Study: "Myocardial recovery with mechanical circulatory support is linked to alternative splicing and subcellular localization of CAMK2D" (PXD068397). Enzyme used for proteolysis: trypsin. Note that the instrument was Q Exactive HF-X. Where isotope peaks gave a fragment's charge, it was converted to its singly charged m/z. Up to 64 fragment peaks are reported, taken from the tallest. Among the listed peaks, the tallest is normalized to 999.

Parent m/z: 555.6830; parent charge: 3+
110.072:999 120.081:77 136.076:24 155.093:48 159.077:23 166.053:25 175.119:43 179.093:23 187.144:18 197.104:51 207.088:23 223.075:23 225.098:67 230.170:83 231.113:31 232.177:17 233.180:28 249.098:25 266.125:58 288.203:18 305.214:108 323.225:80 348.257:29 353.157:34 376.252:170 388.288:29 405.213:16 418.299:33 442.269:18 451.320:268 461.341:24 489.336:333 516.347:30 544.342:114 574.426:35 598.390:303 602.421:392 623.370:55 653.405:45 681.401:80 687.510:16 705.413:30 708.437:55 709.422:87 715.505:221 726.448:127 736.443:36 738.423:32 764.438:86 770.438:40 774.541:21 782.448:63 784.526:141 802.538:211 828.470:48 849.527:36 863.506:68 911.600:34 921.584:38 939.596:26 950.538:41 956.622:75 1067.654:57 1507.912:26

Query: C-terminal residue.
K, that is, lysine.

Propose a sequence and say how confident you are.
(tmtpro)-ALLLSHQFK(tmtpro)
Confidence: very high

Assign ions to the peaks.
110.072 (imm(H)); 602.421 (b3); 489.336 (b2); 598.390 (y2); 451.320 (y1); 715.505 (b4); 802.538 (b5); 376.252 (b1); 784.526 (b5-H2O); 726.448 (y3); 305.214 (whole tag); 709.422 (y3-NH3); 120.081 (imm(F)); 863.506 (y4); 225.098 (int SH); 266.125 (int HQ); 1067.654 (b7); 708.437 (y3-H2O); 197.104 (int SH-CO); 950.538 (y5); 921.584 (b6-H2O); 574.426 (a3); 911.600 (a6); 353.157 (int SHQ); 348.257 (a1); 939.596 (b6); 461.341 (a2); 207.088 (int SH-H2O); 774.541 (a5); 687.510 (a4)

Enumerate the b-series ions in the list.
b1, b2, b3, b4, b5, b6 and b7.

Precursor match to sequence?
Error in ppm: +0.1 (calculated m/z 555.6830).

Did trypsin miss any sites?
Zero.

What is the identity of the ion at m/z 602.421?
m/z 602.421 is labelled b3, which refers to the first 3 residues (ALL), charge 1+.